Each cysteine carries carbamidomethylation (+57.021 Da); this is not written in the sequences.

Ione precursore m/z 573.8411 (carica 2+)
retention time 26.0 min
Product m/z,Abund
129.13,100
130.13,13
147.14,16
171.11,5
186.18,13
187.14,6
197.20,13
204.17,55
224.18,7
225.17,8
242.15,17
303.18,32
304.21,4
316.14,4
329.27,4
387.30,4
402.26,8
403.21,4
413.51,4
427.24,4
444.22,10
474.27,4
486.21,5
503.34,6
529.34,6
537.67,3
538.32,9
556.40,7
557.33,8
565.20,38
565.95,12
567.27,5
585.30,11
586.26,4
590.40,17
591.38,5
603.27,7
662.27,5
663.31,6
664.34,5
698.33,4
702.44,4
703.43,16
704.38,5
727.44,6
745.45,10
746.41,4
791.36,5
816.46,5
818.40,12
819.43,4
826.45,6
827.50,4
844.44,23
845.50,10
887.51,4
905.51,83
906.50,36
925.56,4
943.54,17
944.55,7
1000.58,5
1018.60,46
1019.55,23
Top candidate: KLSDISTVVGK, very high, 99%
Mass error: +1.8 ppm
Share of listed intensity explained: 81%
Cleavages seen: 10 of 10
Protein's organism: Homo sapiens
Observed mass: 1145.668 Da
Order not shown by the fragments: none
Fragment assignments: y1-H2O = 129.13, y1 = 147.14, y2-H2O = 186.18, y2 = 204.17, b2-H2O = 224.18, b2-NH3 = 225.17, b2 = 242.15, y3 = 303.18, b3 = 329.27, y4 = 402.26, b4-NH3 = 427.24, b4 = 444.22, y5-NH3 = 486.21, y5 = 503.34, a5 = 529.34, b5 = 557.33, prec-H2O 2+ = 565.20, y6 = 590.40, y6 isotope = 591.38, y7 = 703.43, y7 isotope = 704.38, b7-H2O = 727.44, b7 = 745.45, b7 isotope = 746.41, a8 = 816.46, y8 = 818.40, y8 isotope = 819.43, b8-H2O = 826.45, b8 = 844.44, b8 isotope = 845.50, y9-H2O = 887.51, y9 = 905.51, y9 isotope = 906.50, b9-H2O = 925.56, b9 = 943.54, b9 isotope = 944.55, y10 = 1018.60, y10 isotope = 1019.55

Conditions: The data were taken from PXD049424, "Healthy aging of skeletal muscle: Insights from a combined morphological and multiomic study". This sample is of Homo sapiens origin. Sample details: material: skeletal muscle biopsy; clinical group: healthy (no neuromuscular disorder); extract: whole tissue protein lysate, tryptic digest. The enzyme used for digestion was trypsin. The instrument in this experiment was Orbitrap Fusion Lumos; ions were fragmented by HCD. Fragment m/z values are accurate only to about 0.5.